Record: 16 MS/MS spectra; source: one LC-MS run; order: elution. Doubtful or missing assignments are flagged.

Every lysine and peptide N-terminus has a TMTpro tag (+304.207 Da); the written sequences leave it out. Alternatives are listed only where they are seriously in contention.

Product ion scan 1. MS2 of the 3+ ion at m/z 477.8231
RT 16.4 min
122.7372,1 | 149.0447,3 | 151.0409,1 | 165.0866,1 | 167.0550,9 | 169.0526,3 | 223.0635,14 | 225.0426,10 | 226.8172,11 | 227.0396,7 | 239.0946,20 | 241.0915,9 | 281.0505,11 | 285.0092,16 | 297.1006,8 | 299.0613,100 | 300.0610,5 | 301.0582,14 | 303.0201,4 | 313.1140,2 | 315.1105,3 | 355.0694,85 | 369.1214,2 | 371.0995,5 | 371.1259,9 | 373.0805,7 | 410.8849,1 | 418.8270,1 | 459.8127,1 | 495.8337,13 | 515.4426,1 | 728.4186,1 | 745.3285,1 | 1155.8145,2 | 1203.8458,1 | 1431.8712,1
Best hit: no peptide assigned

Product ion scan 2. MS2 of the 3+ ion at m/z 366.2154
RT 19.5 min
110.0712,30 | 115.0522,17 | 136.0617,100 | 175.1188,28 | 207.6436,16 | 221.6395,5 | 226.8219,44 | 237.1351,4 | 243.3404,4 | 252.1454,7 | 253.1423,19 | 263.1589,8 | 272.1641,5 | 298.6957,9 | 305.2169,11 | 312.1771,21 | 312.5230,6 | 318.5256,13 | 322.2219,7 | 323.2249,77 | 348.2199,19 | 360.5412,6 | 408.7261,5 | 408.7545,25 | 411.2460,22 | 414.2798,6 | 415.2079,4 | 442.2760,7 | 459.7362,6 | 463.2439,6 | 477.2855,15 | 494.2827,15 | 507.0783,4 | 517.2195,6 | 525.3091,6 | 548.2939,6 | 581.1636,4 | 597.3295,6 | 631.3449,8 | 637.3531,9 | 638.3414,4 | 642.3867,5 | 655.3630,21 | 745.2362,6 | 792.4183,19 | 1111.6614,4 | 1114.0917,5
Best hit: no peptide assigned

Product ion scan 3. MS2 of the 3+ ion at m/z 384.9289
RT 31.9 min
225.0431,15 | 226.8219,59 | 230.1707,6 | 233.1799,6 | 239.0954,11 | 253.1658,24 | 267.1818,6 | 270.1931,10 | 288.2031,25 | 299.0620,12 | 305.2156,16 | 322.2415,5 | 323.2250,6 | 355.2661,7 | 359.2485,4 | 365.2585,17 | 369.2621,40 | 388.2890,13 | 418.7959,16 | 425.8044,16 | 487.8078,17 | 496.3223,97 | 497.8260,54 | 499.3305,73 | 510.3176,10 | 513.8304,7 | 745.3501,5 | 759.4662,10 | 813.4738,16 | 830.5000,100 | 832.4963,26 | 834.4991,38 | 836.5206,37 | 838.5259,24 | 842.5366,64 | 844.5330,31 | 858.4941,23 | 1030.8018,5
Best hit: unassigned

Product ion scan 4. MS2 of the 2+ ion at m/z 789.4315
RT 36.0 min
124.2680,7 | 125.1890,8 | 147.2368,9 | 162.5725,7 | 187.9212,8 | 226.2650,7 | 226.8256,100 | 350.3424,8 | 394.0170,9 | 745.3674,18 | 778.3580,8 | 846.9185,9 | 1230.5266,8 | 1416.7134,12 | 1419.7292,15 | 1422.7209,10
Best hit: no confident match

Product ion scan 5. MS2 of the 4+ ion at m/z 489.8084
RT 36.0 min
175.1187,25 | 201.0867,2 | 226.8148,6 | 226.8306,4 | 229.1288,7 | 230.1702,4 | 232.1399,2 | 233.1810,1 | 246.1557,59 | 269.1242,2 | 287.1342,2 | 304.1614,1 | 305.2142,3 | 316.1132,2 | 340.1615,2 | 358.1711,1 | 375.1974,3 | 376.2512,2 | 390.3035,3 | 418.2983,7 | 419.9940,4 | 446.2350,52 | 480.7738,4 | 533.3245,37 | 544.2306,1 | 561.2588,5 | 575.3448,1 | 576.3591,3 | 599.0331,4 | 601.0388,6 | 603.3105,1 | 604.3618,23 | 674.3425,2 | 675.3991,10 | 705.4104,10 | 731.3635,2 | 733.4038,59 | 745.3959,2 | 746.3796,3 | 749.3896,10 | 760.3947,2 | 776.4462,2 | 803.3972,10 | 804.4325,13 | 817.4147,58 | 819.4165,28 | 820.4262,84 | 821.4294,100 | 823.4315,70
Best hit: no confident match

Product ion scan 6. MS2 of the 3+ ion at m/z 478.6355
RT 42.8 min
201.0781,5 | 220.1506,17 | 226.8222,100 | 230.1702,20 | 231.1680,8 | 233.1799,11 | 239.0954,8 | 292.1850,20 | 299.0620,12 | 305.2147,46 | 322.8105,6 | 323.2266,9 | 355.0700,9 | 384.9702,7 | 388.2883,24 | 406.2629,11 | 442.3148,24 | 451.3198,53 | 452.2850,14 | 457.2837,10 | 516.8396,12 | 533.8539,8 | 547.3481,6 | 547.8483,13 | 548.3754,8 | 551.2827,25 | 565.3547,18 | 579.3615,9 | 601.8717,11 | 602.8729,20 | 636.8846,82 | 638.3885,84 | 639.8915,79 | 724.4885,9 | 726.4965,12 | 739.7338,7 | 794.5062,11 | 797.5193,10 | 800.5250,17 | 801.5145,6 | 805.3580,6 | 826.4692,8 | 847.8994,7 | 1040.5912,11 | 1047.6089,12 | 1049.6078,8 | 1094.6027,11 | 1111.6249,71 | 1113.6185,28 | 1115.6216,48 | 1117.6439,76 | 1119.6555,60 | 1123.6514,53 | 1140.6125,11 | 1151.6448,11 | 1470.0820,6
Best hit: not identified

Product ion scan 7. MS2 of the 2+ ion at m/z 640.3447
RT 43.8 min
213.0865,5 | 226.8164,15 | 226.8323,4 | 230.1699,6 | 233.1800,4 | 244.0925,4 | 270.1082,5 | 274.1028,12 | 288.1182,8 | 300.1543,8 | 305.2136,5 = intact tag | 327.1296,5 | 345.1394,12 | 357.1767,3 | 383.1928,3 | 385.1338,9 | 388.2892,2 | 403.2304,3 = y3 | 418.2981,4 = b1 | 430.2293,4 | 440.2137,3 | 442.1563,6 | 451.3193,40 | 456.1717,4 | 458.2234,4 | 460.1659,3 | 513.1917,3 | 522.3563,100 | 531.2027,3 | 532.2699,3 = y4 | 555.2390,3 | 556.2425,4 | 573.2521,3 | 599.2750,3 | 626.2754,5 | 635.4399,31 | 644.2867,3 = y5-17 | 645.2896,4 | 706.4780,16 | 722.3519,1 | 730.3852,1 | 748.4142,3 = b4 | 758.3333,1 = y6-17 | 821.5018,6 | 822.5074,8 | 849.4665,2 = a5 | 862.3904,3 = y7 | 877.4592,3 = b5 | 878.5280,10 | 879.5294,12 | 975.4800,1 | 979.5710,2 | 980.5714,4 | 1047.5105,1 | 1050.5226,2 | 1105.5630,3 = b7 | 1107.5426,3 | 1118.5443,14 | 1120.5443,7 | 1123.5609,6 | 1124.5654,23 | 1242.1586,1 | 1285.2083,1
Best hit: LSNEEIDR
ID confidence: low

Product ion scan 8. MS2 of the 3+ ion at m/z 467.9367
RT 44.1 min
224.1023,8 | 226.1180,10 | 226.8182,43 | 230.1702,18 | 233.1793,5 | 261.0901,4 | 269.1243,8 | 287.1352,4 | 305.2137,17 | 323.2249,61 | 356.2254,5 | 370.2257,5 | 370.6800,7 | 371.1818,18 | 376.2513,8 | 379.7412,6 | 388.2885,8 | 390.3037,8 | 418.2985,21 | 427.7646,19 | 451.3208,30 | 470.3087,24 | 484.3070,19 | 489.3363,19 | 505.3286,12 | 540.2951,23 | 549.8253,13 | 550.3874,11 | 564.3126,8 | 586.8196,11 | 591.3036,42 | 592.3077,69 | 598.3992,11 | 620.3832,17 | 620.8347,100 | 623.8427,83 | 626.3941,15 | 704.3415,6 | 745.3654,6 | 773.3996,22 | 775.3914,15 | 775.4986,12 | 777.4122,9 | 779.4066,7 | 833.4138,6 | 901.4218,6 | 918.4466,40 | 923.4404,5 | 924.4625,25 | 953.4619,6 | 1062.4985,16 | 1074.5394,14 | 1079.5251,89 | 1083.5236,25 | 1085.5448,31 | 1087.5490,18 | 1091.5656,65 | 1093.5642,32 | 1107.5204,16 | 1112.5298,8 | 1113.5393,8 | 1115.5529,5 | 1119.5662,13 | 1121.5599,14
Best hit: no peptide assigned

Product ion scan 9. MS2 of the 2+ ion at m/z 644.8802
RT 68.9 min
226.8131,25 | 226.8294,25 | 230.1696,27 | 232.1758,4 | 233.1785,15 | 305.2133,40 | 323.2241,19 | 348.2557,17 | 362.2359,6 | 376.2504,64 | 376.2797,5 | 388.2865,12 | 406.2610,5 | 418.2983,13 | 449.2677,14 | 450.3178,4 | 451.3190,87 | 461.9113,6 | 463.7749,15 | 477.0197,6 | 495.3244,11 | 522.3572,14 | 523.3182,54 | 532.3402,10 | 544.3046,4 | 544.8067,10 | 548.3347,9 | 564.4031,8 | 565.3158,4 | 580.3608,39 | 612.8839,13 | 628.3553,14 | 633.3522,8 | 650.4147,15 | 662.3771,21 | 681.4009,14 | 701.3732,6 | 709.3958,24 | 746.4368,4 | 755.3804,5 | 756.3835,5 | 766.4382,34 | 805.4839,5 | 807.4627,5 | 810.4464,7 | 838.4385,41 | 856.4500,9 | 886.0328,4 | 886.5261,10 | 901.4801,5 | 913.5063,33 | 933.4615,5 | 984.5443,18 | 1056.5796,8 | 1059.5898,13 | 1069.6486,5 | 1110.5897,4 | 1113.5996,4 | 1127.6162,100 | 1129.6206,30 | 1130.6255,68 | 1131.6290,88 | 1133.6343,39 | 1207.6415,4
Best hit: unknown

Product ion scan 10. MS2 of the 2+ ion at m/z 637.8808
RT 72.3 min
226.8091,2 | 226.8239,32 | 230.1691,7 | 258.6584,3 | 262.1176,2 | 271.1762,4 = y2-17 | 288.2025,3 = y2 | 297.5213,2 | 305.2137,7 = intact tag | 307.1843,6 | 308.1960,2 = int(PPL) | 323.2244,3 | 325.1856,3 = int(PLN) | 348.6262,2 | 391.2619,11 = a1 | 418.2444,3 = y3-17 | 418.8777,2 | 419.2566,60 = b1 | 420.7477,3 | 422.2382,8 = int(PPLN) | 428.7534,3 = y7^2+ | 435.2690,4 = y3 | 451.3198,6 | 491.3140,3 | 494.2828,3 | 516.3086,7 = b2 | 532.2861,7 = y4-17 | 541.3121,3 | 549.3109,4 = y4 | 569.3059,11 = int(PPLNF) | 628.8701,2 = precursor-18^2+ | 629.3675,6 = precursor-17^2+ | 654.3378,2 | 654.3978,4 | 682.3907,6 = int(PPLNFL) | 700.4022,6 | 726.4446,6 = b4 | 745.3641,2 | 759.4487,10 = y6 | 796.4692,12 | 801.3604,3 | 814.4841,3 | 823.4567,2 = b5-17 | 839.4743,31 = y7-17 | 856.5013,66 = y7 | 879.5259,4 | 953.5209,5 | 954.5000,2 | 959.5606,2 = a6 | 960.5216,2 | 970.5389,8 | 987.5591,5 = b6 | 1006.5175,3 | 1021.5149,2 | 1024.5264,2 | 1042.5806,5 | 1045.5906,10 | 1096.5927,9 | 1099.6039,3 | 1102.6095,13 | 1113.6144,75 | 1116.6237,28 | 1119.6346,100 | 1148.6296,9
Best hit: NPPLNFLR
ID confidence: medium

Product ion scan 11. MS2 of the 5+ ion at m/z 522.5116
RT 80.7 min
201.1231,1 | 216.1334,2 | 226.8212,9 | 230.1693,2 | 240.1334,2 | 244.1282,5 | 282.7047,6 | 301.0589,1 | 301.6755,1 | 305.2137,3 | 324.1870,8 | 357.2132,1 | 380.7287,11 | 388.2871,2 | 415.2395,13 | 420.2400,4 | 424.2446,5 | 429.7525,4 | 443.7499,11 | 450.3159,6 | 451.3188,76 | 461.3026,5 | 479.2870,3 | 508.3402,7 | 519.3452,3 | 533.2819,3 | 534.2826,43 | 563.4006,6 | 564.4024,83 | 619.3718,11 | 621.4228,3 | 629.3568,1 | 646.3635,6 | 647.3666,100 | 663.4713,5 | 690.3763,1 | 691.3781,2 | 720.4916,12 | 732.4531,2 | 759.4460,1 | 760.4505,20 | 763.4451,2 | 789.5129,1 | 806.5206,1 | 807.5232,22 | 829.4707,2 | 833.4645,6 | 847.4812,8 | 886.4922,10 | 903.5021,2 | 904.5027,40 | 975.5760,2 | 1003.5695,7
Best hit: no peptide assigned
Some peaks fit a peptide that may have been co-isolated: DNLLSGVLK/3 at m/z 522.99, with y1 451.3188 | b2 534.2826 | y2 564.4024 | b3 647.3666 | y3 663.4713 | y4 720.4916 | b4 760.4505 | y5 807.5232 | b5 847.4812 | b6 904.5027 | b7 1003.5695

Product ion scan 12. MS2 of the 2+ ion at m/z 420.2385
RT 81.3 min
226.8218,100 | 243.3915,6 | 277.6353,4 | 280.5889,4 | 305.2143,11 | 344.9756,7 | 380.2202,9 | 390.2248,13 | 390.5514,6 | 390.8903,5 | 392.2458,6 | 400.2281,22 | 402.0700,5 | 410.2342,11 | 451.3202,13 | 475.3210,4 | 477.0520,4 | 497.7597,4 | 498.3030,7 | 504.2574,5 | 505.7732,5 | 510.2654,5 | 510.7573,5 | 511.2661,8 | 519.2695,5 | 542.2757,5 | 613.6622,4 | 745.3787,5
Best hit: no peptide assigned

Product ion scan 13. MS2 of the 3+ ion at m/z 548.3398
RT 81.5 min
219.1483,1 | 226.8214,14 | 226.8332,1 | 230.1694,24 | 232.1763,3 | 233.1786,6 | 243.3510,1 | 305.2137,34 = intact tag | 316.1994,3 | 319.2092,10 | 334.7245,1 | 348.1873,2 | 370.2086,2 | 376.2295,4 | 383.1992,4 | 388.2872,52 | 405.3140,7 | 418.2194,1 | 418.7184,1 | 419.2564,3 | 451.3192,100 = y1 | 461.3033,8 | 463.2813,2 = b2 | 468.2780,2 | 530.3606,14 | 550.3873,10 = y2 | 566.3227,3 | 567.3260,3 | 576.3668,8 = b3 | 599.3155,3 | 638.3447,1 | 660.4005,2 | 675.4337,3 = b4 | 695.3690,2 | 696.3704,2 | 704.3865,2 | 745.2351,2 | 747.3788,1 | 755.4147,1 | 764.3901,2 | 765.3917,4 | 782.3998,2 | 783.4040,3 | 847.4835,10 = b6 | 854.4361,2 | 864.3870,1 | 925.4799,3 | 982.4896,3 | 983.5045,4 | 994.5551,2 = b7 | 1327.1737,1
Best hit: ASLVGDFVVK
ID confidence: fairly high
Mass error: +1.5 ppm
Intensity explained: 44%

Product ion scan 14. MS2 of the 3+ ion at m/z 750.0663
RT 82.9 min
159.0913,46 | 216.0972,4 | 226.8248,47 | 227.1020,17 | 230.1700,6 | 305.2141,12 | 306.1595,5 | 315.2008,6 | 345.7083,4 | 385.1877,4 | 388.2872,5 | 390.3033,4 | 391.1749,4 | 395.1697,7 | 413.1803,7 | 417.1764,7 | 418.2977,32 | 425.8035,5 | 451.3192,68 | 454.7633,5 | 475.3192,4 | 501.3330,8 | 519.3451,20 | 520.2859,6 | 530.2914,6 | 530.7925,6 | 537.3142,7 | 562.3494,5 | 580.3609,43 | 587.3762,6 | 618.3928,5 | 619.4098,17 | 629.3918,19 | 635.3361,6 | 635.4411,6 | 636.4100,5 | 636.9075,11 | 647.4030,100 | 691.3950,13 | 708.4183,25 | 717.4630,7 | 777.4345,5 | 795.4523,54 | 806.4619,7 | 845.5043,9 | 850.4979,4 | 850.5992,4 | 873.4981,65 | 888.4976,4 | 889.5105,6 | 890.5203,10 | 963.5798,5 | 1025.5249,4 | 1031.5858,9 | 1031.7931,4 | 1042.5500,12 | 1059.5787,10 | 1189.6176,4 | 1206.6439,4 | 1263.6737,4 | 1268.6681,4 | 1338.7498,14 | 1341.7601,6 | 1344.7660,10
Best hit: unknown

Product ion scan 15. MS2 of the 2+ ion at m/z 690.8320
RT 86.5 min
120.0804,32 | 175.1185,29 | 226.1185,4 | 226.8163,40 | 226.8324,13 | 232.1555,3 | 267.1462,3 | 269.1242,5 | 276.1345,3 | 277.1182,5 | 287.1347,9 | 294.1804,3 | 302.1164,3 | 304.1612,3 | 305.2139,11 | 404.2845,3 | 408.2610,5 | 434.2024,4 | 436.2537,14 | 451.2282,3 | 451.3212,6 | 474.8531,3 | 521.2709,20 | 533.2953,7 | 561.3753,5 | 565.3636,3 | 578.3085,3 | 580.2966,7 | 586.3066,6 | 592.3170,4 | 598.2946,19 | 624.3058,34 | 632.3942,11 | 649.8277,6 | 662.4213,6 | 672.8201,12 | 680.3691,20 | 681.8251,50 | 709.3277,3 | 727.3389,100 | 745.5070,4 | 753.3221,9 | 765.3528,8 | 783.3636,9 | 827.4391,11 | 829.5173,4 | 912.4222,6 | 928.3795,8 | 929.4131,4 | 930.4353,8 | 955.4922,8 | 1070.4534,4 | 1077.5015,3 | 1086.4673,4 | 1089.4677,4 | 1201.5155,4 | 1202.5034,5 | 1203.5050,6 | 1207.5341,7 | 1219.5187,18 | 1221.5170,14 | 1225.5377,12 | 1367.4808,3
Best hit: unknown

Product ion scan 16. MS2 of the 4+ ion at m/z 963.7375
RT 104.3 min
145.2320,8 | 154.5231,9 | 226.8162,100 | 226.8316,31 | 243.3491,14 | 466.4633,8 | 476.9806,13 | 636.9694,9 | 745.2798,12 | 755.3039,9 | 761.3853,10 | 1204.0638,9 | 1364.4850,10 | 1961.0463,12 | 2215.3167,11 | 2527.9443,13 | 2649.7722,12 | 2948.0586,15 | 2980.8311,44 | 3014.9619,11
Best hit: no reliable match

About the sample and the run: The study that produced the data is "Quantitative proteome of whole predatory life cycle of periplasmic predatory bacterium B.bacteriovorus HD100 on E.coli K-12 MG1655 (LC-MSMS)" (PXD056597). Material from Bdellovibrio bacteriovorus HD100 was analysed. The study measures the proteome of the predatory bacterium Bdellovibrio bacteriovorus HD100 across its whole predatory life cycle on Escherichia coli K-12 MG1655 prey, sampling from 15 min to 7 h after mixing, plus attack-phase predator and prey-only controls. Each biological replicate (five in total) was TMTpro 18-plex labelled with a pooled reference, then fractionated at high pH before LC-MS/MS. Cell pellets boiled in SDS/DTT, SP3 cleanup, trypsin digestion, TMTpro 18-plex labelling with pooled reference, high-pH reversed-phase prefractionation into 9 pools, nano-LC C18 DDA on Orbitrap with HCD. Conditions of this sample: strain: HD100 and K-12 MG1655; material: cell pellet; genotype: wild type; medium: Ca/HEPES buffer. Proteolytic enzyme: trypsin. The experiment used Orbitrap Fusion Lumos as its mass spectrometer.